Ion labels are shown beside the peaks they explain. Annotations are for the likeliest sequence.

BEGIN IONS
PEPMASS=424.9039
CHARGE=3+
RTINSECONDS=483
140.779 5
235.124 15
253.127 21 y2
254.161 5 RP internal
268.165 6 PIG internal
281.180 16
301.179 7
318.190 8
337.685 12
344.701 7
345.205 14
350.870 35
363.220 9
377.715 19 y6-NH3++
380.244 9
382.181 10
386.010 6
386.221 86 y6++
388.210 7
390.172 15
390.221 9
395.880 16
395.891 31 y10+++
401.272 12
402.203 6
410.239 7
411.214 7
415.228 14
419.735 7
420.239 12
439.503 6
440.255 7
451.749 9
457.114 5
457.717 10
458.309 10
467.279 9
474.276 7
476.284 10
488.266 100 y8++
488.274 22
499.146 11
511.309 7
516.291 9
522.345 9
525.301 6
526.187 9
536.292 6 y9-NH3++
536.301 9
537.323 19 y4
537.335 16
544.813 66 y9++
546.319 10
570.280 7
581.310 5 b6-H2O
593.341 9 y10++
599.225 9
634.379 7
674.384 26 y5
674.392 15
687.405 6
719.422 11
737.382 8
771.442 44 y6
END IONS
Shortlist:
  SPIGFPHKRPH (0.99)
Molecular formula: C59H89N19O13 | Calculated mass: 1271.6887 Da | Error: +0.9 ppm | Bonds covered: 7 of 10 | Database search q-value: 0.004 | Taxon: Mus musculus | Neutral mass: 1271.690 Da | Residues the ladder does not order: G4-F5, K8-R9, P10-H11

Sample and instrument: Origin (species): Mus musculus. Experimental condition: material: pancreas; extract: endogenous peptide extract. Proteolytic digestion was not part of the sample preparation. Data acquired on timsTOF HT.